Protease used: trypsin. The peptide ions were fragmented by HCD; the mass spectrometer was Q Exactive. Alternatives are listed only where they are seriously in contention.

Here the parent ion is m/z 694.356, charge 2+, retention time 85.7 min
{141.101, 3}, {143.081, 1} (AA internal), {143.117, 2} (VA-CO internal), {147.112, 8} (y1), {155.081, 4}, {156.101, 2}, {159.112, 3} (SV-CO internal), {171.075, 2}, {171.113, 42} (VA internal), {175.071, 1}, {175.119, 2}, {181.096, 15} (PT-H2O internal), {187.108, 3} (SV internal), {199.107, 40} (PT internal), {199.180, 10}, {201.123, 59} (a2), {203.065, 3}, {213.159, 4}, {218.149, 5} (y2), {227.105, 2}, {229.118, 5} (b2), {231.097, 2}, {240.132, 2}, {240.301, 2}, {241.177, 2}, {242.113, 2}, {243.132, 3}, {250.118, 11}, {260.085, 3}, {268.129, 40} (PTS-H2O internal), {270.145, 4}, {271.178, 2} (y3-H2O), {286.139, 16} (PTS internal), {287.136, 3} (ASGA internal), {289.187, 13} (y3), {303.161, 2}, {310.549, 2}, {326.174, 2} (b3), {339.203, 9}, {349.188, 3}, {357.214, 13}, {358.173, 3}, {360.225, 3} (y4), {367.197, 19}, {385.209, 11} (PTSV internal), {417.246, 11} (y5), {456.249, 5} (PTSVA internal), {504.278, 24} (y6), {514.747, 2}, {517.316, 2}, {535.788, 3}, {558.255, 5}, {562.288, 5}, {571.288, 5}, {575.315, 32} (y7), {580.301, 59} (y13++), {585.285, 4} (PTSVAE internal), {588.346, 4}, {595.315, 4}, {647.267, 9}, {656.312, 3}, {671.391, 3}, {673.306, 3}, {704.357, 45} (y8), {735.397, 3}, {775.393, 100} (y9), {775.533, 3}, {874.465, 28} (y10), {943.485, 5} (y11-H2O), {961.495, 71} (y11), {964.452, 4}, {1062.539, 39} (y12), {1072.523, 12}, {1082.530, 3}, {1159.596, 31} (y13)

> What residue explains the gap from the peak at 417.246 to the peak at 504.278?
The residue mass of serine (S) is 87.032, which matches the gap of 87.032.

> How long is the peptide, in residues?
15 amino acid residues.

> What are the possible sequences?
DIPTSVAEASGAAAK
Posterior probability: 0.99

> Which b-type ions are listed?
b2 and b3.

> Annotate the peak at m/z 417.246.
That peak, m/z 417.246, is y5: the last 5 residues (GAAAK), charge 1+.